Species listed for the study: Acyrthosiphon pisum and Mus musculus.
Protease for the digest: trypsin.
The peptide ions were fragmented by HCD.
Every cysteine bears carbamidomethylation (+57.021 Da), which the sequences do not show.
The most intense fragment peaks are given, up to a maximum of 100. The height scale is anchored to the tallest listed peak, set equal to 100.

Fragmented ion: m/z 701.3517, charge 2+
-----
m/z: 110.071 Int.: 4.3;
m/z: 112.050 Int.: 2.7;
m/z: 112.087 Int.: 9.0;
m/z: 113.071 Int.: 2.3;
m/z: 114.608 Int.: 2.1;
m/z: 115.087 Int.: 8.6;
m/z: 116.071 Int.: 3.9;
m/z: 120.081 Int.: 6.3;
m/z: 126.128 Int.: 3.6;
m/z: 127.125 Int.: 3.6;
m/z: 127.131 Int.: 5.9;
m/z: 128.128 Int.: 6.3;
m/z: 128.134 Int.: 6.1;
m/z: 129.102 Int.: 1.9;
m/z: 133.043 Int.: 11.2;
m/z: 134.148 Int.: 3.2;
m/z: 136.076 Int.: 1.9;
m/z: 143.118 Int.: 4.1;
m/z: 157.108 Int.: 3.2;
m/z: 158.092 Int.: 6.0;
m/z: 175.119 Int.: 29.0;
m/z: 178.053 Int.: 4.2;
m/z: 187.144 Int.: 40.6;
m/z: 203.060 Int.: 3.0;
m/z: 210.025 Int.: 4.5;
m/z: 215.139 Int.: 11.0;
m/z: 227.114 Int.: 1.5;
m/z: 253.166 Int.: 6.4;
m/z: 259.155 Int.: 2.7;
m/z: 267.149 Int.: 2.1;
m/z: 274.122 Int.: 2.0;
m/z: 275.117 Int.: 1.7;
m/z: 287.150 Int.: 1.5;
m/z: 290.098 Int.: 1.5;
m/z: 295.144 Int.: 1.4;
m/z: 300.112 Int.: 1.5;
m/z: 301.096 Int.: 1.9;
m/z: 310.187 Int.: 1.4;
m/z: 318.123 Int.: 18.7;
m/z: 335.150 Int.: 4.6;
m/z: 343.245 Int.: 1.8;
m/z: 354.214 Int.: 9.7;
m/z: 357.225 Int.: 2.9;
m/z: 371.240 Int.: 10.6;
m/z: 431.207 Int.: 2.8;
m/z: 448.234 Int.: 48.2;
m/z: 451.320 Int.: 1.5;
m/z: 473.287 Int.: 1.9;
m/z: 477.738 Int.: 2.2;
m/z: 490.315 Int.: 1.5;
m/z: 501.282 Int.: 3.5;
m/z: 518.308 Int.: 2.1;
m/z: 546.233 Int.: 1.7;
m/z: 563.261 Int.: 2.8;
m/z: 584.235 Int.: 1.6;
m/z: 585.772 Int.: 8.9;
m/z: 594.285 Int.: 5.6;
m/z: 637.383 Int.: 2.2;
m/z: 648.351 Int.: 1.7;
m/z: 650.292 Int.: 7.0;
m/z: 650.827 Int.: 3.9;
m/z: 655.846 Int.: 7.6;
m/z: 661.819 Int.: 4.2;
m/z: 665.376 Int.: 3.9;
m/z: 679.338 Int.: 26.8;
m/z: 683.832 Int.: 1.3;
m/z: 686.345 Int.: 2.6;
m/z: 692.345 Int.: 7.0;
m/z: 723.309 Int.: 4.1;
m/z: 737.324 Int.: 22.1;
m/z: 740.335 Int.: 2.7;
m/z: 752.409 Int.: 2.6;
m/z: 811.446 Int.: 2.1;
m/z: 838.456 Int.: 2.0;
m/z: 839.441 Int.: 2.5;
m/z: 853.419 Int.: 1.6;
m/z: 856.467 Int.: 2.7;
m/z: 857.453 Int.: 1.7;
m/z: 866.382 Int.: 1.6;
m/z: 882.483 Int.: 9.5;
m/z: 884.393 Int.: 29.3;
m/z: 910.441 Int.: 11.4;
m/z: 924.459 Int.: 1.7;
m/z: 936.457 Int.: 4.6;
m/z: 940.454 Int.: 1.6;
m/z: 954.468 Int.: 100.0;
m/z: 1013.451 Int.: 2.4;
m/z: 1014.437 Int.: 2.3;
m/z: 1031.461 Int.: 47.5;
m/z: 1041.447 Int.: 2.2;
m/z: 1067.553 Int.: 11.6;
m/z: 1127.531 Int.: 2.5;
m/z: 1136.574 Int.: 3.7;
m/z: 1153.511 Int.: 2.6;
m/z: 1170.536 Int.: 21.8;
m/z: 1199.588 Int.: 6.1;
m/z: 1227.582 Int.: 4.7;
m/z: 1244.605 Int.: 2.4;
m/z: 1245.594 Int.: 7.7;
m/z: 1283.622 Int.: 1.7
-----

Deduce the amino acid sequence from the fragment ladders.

Converting the precursor at m/z 701.3517 (2+) to neutral mass gives 1400.689 Da.

Reading the y ions from the C-terminus, with water plus a proton (19.018) as the start:
y1 175.119: +156.101 = R
y2 335.150: +160.031 = C(+57.02)
y3 448.234: +113.084 = L/I
y4 563.261: +115.027 = D
y5 650.292: +87.031 = S
y6 737.324: +87.032 = S
y7 884.393: +147.069 = F
y8 1031.461: +147.068 = F
How far from the last y ion to MH+? 370.24 = an unread stretch

Starting from a proton (1.007), the b series reads from the N-terminus:
b2 215.139: +214.132 = a mass that would fit L/I + T
b3 371.240: +156.101 = R
b4 518.308: +147.068 = F
b5 665.376: +147.068 = F
b6 752.409: +87.033 = S
b7 839.441: +87.032 = S
b8 954.468: +115.027 = D
b9 1067.553: +113.085 = L/I
b10 1227.582: +160.029 = C(+57.02)
Mass difference, last b ion to MH+ minus H2O: 156.10 = R

The steps fix (214.132 Da)RFFSSDLCR, where a mass stands for residues that they leave open. Any L could be I.

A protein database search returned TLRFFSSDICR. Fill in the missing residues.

214.132: TL, 214.132 by calculation
The peptide's calculated mass is 1400.687 Da.

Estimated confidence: 99%
Peak identities: Imm-R-NH3 (112.087), Imm-F (120.081), Imm-C(cam) (133.043), y1-H2O (157.108), y1-NH3 (158.092), y1 (175.119), a2 (187.144), b2 (215.139), FF-CO internal (267.149), IC internal (274.122), SSD internal (290.098), FF internal (295.144), y2-NH3 (318.123), y2 (335.150), a3 (343.245), b3-NH3 (354.214), b3 (371.240), y3-NH3 (431.207), y3 (448.234), b8^2 (477.738), a4 (490.315), b4-NH3 (501.282), b4 (518.308), y4-NH3 (546.233), y4 (563.261), y9-NH3^2 (585.772), y9^2 (594.285), a5 (637.383), b5-NH3 (648.351), y5 (650.292), y10^2 (650.827), b5 (665.376), parent-H2O^2 (692.345), y6 (737.324), b6 (752.409), a7 (811.446), b7 (839.441), y7-H2O (866.382), y7 (884.393), b8-H2O (936.457), b8 (954.468), y8-H2O (1013.451), y8-NH3 (1014.437), y8 (1031.461), b9 (1067.553), y9-NH3 (1170.536), a10 (1199.588), b10 (1227.582), y10-NH3 (1283.622)